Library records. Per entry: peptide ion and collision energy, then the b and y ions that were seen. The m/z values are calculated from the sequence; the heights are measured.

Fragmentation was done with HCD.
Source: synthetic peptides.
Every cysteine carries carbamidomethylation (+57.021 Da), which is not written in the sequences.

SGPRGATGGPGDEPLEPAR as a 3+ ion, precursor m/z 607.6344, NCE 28
145.0608	1	b(2)
172.1080	1	y(3)^2
175.1190	2	y(1)
246.1561	1	y(2)
341.6978	51	y(6)^2
343.2088	29	y(3)
371.1855	2	b(9)^2
398.2146	2	b(4)
406.2191	1	y(7)^2
419.7119	2	b(10)^2
448.2227	6	b(11)^2
455.2361	1	b(5)
472.2514	15	y(4)
505.7361	32	b(12)^2
526.2732	6	b(6)
540.7697	20	y(10)^2
569.2804	3	y(11)^2
570.2574	16	b(13)^2
585.3355	13	y(5)
618.7838	3	b(14)^2
627.3209	9	b(7)
675.3259	1	b(15)^2
682.3882	100	y(6)
684.3423	12	b(8)
739.8472	1	b(16)^2
741.3638	53	b(9)
811.4308	11	y(7)
838.9212	1	y(17)^2
867.4319	1	y(18)^2
895.4380	8	b(11)
926.4578	6	y(8)
983.4792	8	y(9)
1010.4650	14	b(12)
1080.5320	2	y(10)
1139.5076	25	b(13)

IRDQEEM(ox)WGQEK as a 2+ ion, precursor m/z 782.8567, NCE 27
147.1128	69	y(1)
270.1924	25	b(2)
276.1554	75	y(2)
385.2194	59	b(3)
404.2140	19	y(3)
461.2354	100	y(4)
513.2780	10	b(4)
552.7426	6	b(8)^2
581.2533	16	b(9)^2
642.3206	52	b(5)
645.2826	9	b(10)^2
647.3148	56	y(5)
709.8039	55	b(11)^2
726.3146	15	y(11)^2
771.3632	80	b(6)
794.3502	32	y(6)
918.3986	82	b(7)
923.3928	25	y(7)
1104.4779	50	b(8)
1161.4994	48	b(9)
1180.4939	17	y(9)
1289.5579	68	b(10)
1295.5209	20	y(10)
1418.6005	54	b(11)

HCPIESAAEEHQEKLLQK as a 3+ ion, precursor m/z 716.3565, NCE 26
147.1128	7	y(1)
275.1714	4	y(2)
298.0968	51	b(2)
508.2337	3	b(4)
512.3009	6	y(8)^2
576.8222	6	y(9)^2
755.8966	4	y(13)^2
820.4179	5	y(14)^2
886.5356	4	y(7)
925.4863	100	y(16)^2
1000.9784	3	b(17)^2
1005.5016	18	y(17)^2

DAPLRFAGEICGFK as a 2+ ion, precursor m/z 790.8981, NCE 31
147.1128	21	y(1)
187.0713	3	b(2)
284.1241	2	b(3)
294.1812	13	y(2)
351.2027	21	y(3)
386.2110	3	b(7)^2
479.2431	1	b(9)^2
511.2333	22	y(4)
553.3093	5	b(5)
624.3174	10	y(5)
649.3397	5	y(11)^2
697.8661	27	y(12)^2
700.3777	1	b(6)
733.3846	100	y(13)^2
753.3600	1	y(6)
771.4148	8	b(7)
810.3815	6	y(7)
828.4363	3	b(8)
881.4186	5	y(8)
957.4789	34	b(9)
1028.4869	6	y(9)
1070.5629	15	b(10)
1230.5936	7	b(11)
1287.6150	16	b(12)
1297.6721	1	y(11)
1394.7250	1	y(12)
1434.6835	9	b(13)

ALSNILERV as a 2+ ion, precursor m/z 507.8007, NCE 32
118.0863	1	y(1)
185.1284	30	b(2)
258.6606	1	y(4)^2
272.1605	6	b(3)
274.1874	9	y(2)
315.2027	1	y(5)^2
386.2034	7	b(4)
403.2299	24	y(3)
415.7402	1	y(7)^2
449.2613	1	b(8)^2
472.2822	1	y(8)^2
499.2875	7	b(5)
516.3140	69	y(4)
612.3715	1	b(6)
629.3981	25	y(5)
743.4410	24	y(6)
830.4730	100	y(7)
897.5153	1	b(8)
943.5571	2	y(8)

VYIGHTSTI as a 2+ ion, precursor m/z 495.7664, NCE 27
132.1019	21	y(1)
233.1496	9	y(2)
263.1390	51	b(2)
336.1792	2	b(6)^2
421.2293	3	y(4)
446.2322	3	y(8)^2
558.2882	9	y(5)
570.3035	3	b(5)
615.3097	26	y(6)
671.3511	3	b(6)
728.3937	100	y(7)
758.3832	4	b(7)
859.4308	13	b(8)
891.4570	35	y(8)

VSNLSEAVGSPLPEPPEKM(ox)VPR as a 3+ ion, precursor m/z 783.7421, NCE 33
175.1190	4	y(1)
187.1077	6	b(2)
272.1717	8	y(2)
301.1506	32	b(3)
371.2401	3	y(3)
414.2347	9	b(4)
436.7366	8	y(7)^2
485.2629	100	y(8)^2
501.2667	3	b(5)
518.2755	2	y(4)
598.3106	54	y(10)^2
630.3093	3	b(6)
646.3705	6	y(5)
654.8527	5	y(11)^2
701.3464	9	b(7)
703.3790	23	y(12)^2
746.8951	9	y(13)^2
775.4058	30	y(14)^2
775.4131	30	y(6)
800.4149	3	b(8)
824.9400	14	y(15)^2
860.4586	16	y(16)^2
872.4658	10	y(7)
916.4755	2	b(18)^2
924.9799	9	y(17)^2
968.4958	17	y(18)^2
969.5186	61	y(8)
1025.0378	4	y(19)^2
1098.5612	4	y(9)
1125.5753	2	y(21)^2
1195.6140	56	y(10)
1308.6980	4	y(11)
1405.7509	13	y(12)
1549.8043	5	y(14)

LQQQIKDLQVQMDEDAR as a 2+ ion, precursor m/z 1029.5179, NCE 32
175.1190	13	y(1)
242.1499	50	b(2)
246.1561	100	y(2)
361.1830	13	y(3)
370.2085	40	b(3)
490.2256	33	y(4)
498.2671	39	b(4)
605.2526	12	y(5)
611.3511	14	b(5)
724.3459	19	y(12)^2
736.2930	24	y(6)
854.4730	16	b(7)
864.3516	40	y(7)
908.9465	11	y(15)^2
963.4200	44	y(8)
967.5571	13	b(8)
1091.4786	45	y(9)
1204.5626	67	y(10)
1319.5896	76	y(11)
1447.6846	87	y(12)
1560.7687	36	y(13)
1688.8273	12	y(14)
1816.8857	11	y(15)

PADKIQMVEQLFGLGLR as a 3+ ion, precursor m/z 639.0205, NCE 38
169.0972	10	b(2)
175.1190	26	y(1)
229.6579	1	y(4)^2
284.1241	16	b(3)
288.2030	3	y(2)
327.1845	1	b(6)^2
331.7029	1	y(6)^2
345.2245	17	y(3)
392.7047	6	b(7)^2
412.2191	19	b(4)
442.2390	3	b(8)^2
458.3085	10	y(4)
506.7602	3	b(9)^2
515.3300	71	y(5)
525.3031	11	b(5)
570.7896	2	b(10)^2
653.3617	12	b(6)
662.3984	100	y(6)
729.3765	1	b(13)^2
752.4213	3	y(13)^2
775.4825	40	y(7)
784.4022	13	b(7)
883.4706	6	b(8)
903.5411	22	y(8)
1012.5132	5	b(9)
1032.5836	24	y(9)
1131.6521	6	y(10)
1140.5718	3	b(10)
1262.6925	4	y(11)
1390.7511	2	y(12)
1503.8352	1	y(13)

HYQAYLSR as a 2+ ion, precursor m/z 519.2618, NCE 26
175.1190	6	y(1)
262.1510	2	y(2)
301.1295	63	b(2)
375.2350	3	y(3)
429.1881	5	b(3)
450.7323	2	y(7)^2
500.2252	5	b(4)
538.2984	8	y(4)
609.3355	26	y(5)
663.2885	4	b(5)
737.3940	100	y(6)
776.3726	3	b(6)
863.4046	2	b(7)
900.4574	78	y(7)

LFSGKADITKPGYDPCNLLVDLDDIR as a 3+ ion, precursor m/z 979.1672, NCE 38
175.1190	22	y(1)
261.1598	10	b(2)
288.2030	100	y(2)
348.1918	3	b(3)
403.2299	19	y(3)
518.2569	3	y(4)
533.3082	2	b(5)
604.3453	5	b(6)
631.3409	33	y(5)
673.3427	2	y(11)^2
719.3723	10	b(7)
721.8690	1	y(12)^2
746.3679	13	y(6)
747.3854	5	b(14)^2
832.4564	2	b(8)
845.4363	15	y(7)
933.5040	1	b(9)
937.9513	1	y(16)^2
958.5204	20	y(8)
1061.5990	1	b(10)
1071.6045	7	y(9)
1185.6473	6	y(10)
1345.6780	3	y(11)
1442.7308	20	y(12)
1557.7577	1	y(13)
1777.8425	1	y(15)
1874.8953	2	y(16)

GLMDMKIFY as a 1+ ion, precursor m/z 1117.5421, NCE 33
171.1128	27	b(2)
302.1533	21	b(3)
329.1496	7	y(2)
417.1802	100	b(4)
548.2207	42	b(5)
570.3286	10	y(4)
676.3157	12	b(6)
789.3997	71	b(7)

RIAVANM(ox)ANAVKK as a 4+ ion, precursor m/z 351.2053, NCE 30
147.1128	27	y(1)
270.1924	22	b(2)
275.2078	13	y(2)
315.7003	4	y(6)^2
341.2296	100	b(3)
374.2762	4	y(3)
389.2180	6	y(7)^2
440.2980	55	b(4)
445.3133	5	y(4)
446.2395	7	y(8)^2
481.7580	6	y(9)^2
511.3351	13	b(5)
559.3562	8	y(5)
625.3780	4	b(6)
630.3933	11	y(6)
777.4287	5	y(7)